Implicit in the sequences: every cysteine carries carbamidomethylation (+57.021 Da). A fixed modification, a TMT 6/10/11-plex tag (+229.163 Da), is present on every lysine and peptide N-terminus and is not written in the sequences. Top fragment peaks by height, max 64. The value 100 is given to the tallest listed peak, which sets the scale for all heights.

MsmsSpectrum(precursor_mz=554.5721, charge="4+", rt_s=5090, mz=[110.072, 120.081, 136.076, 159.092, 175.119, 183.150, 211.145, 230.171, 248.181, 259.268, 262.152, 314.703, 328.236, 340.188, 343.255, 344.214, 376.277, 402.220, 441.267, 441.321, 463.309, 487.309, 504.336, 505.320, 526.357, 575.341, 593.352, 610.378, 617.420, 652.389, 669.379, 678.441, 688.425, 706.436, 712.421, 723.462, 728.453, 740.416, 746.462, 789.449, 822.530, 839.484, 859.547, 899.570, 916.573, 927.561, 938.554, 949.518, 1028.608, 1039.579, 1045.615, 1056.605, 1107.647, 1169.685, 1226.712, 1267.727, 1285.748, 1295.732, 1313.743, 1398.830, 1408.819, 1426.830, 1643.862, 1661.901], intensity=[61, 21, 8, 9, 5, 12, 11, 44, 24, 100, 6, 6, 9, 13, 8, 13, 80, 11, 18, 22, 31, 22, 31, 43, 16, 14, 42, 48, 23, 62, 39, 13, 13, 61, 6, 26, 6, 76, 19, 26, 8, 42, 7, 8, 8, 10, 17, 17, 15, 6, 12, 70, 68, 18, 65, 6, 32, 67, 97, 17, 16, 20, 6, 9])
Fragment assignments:
ion	m/z
y(1) +K	376.277
y(2) +E	505.320
y(3) +F	652.389
y(4) +H	789.449
b(3)++ +RLE	314.703
b(5) +LW	927.561
b(6) +E	1056.605
b(7) +I	1169.685
b(8) +G	1226.712
b(9) +S	1313.743
b(10) +L	1426.830
y(2)-H2O	487.309
b(6)-NH3	1039.579
b(9)-H2O	1295.732
b(10)-H2O	1408.819
a(5)	899.570
a(6)	1028.608
a(9)	1285.748
a(10)	1398.830
imm H	110.072
imm F	120.081
imm W	159.092
tag ion	230.171
Potential peptides: {"RLELWEIGSLHFEK": "confident, 99%"}
Formula: C98[13C]8H165N23[15N]2O26; Error: +1.2 ppm; Cleavages seen: 10 of 13; From protein: 1-deoxy-D-xylulose 5-phosphate reductoisomerase (dxr, O31753); Protein's organism: Bacillus subtilis; Measured neutral mass: 2214.259 Da; Residues whose order the peaks leave open: R1-E3, L4-W5

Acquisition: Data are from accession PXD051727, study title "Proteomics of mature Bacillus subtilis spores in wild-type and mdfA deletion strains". The biological source of the sample is Bacillus subtilis PY79. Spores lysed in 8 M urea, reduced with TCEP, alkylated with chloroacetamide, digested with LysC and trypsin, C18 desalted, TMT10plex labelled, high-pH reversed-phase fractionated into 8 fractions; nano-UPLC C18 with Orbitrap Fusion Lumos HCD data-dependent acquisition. Conditions of this sample: strain: PY79; material: mature spores; extract: high pH reversed-phase peptide fraction; fraction: 6. Proteins were cut into peptides with trypsin.